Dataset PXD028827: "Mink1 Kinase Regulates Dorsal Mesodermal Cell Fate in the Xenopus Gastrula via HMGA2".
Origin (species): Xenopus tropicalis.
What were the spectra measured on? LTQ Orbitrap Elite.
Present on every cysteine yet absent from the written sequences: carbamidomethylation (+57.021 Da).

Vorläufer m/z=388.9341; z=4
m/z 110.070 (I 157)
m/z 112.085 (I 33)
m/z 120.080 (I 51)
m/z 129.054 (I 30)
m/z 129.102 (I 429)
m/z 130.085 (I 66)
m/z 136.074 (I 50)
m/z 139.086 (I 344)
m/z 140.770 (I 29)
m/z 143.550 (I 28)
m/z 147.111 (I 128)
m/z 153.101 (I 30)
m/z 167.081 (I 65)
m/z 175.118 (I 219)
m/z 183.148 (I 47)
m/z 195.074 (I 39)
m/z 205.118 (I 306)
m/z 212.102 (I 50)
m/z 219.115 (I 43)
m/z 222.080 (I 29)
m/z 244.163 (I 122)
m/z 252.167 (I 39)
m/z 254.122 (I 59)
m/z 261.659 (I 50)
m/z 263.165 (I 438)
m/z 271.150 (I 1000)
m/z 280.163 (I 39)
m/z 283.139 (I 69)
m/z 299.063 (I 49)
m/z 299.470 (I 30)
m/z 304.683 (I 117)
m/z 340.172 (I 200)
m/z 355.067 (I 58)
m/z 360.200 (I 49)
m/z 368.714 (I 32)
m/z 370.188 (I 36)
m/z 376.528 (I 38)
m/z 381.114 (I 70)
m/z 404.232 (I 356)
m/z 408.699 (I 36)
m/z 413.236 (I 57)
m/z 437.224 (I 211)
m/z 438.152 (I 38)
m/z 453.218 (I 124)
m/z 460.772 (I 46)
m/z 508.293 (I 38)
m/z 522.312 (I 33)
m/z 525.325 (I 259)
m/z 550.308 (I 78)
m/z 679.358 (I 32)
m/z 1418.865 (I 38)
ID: RNS(ph)PLAQT(ph)PPRR
How sure: almost certain, 99%
Calculated monoisotopic mass: 1551.7072 Da
Precursor error: +0.0 ppm
Share of listed intensity explained: 57%
Bonds covered: 6 of 11
Precursor neutral mass: 1551.707 Da
Fragment matches: imm(R-NH3) at 112.085; b2++ at 136.074; y1 at 175.118; b4-H3PO4++ at 219.115; b2-NH3 at 254.122; y4++ at 263.165; b2 at 271.150; y5-H3PO4++ at 304.683; y8+++ at 340.172; y6-H3PO4++ at 368.714; int AQT(ph) at 381.114; y7-H3PO4++ at 404.232; y6-H2O++ at 408.699; b4-H3PO4 at 437.224; b3 at 438.152; y7++ at 453.218; y8-H3PO4++ at 460.772; y4-NH3 at 508.293; y4 at 525.325; b5-H3PO4 at 550.308